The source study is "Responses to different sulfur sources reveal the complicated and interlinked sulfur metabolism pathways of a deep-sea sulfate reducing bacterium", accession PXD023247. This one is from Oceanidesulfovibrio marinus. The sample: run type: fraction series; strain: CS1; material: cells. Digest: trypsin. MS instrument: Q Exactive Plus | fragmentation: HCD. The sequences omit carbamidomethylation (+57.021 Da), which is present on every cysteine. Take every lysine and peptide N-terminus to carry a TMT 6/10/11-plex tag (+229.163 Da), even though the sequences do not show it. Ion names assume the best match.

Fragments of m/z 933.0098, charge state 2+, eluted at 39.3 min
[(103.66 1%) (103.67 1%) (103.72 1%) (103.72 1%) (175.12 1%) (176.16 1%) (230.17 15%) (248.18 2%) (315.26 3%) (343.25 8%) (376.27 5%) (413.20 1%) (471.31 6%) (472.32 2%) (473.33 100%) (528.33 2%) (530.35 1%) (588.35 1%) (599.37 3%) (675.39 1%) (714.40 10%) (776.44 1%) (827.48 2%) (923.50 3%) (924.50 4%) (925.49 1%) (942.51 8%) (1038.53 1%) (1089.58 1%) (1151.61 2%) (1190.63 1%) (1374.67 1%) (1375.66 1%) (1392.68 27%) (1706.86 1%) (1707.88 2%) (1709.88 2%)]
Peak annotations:
ion	m/z
intact tag	230.17
a1	315.26
b1	343.25
y1	376.27
b2	471.31
y2	473.33
b3	528.33
y3	588.35
b4	599.37
y4	675.39
b5	714.40
y5	776.44
b6	827.48
y6	923.50
y6 isotope	924.50
b7	942.51
y7	1038.53
b8	1089.58
y8	1151.61
b9	1190.63
b11-H2O	1374.67
b11-NH3	1375.66
b11	1392.68
Suggested sequence: LQGADIDFTSDPK (confident, 99%)
Formula: C77[13C]8H135N17[15N]2O27
Monoisotopic mass: 1863.9984 Da
Cleavages seen: 12 of 12
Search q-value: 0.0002
Protein's organism: Oceanidesulfovibrio marinus
Neutral mass: 1864.005 Da